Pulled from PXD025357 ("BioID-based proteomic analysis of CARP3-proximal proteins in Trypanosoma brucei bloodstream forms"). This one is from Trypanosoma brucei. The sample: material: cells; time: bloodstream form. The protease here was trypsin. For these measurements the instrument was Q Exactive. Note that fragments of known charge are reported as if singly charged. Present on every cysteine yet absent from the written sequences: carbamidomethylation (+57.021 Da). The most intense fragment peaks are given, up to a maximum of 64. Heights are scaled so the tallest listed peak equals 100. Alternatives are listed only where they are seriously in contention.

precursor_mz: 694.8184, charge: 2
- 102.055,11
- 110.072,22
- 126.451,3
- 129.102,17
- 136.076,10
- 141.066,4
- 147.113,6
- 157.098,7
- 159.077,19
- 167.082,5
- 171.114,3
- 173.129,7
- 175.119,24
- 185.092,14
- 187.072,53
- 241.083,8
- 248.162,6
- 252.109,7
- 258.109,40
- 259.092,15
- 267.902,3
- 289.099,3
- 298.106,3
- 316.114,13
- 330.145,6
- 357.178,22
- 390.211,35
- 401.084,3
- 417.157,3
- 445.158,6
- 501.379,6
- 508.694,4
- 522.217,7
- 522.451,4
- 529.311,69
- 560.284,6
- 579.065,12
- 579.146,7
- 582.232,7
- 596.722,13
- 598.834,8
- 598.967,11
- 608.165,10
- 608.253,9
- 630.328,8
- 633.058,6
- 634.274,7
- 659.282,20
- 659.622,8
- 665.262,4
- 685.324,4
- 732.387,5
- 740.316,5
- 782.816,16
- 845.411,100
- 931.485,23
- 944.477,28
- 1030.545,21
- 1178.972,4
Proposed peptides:
1. GEEEVGGSDPSVAR, strong, 90%
PTMs: none
Mass error: +0.5 ppm
Intensity explained: 49%
Taxon: Trypanosoma brucei
Neutral mass: 1387.622 Da
Stretches of unproven order: G1-E2, G6-D9, P10-A13
Explained peaks: 102.055 = immonium E, 129.102 = VG-CO internal, 157.098 = VG internal, 159.077 = a2, 167.082 = PS-H2O internal, 171.114 = VA internal, 175.119 = y1, 185.092 = PS internal, 187.072 = b2, 241.083 = EE-H2O internal, 259.092 = EE internal, 298.106 = b3-H2O, 316.114 = b3, 445.158 = b4, 529.311 = y5, 845.411 = y9, 944.477 = y10